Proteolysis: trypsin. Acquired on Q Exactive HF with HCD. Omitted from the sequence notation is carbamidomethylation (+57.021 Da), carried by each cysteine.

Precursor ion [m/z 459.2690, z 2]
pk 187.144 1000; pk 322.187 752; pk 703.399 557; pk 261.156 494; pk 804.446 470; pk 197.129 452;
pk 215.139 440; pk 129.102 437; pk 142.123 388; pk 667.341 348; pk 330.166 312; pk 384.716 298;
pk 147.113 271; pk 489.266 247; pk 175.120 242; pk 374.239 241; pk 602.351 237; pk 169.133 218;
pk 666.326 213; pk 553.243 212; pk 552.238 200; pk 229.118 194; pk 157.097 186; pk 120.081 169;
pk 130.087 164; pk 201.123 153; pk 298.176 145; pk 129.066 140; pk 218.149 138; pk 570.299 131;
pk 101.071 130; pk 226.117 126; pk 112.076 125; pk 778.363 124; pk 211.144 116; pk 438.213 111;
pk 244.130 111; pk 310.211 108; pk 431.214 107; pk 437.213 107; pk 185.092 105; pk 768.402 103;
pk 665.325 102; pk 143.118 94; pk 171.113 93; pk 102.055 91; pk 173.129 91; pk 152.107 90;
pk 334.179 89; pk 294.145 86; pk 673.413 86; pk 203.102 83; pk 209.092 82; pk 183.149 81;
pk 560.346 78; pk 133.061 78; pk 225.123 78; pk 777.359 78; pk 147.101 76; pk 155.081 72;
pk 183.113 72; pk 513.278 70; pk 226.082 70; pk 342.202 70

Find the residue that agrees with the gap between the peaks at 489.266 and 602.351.
The step is 113.085; leucine or isoleucine (L/I) has residue mass 113.084 and matches it.

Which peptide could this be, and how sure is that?
ITTLDLNK, near certain, 99%

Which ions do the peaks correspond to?
- y1-18, 129.102
- y1-17, 130.087
- y1, 147.113
- a2, 187.144
- b2-18, 197.129
- b2, 215.139
- y2-17, 244.130
- y2, 261.156
- b3-18, 298.176
- int(TLD), 330.166
- int(LDL), 342.202
- y3, 374.239
- int(TTLD), 431.214
- y4, 489.266
- y5, 602.351
- y6, 703.399
- y7, 804.446

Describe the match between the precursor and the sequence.
Using the theoretical m/z of 459.2687, one obtains an error of +0.5 ppm.

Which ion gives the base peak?
m/z: 187.144 | Ion: a2 | Description: the first 2 residues (IT), charge 1+, minus CO